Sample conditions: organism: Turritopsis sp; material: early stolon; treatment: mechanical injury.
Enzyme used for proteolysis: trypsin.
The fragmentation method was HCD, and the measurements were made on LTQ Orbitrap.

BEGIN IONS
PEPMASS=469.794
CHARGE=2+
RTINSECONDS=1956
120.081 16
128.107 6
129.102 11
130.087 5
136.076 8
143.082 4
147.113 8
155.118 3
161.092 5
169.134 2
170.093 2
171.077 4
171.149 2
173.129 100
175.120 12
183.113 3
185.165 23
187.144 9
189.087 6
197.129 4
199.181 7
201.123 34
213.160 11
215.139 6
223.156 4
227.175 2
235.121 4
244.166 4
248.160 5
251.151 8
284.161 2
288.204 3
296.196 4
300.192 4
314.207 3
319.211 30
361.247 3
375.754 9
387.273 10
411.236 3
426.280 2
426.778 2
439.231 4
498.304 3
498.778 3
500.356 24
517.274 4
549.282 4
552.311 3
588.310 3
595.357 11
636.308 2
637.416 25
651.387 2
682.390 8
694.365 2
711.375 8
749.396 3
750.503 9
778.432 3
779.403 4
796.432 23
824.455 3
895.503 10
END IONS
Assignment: STLHLVLR, 0.65 or STIHLVLR, 0.15 or STLHLVIR, 0.15
The I/L forms fit the peaks equally well.
What each peak is (top candidate):
  161.09 a2
  171.08 b2-H2O
  175.12 y1
  189.09 b2
  284.16 b3-H2O
  288.20 y2
  319.21 y5++
  375.75 y6++
  387.27 y3
  411.24 a4
  426.28 y7++
  439.23 b4
  500.36 y4
  552.31 b5
  637.42 y5
  651.39 b6
  750.50 y6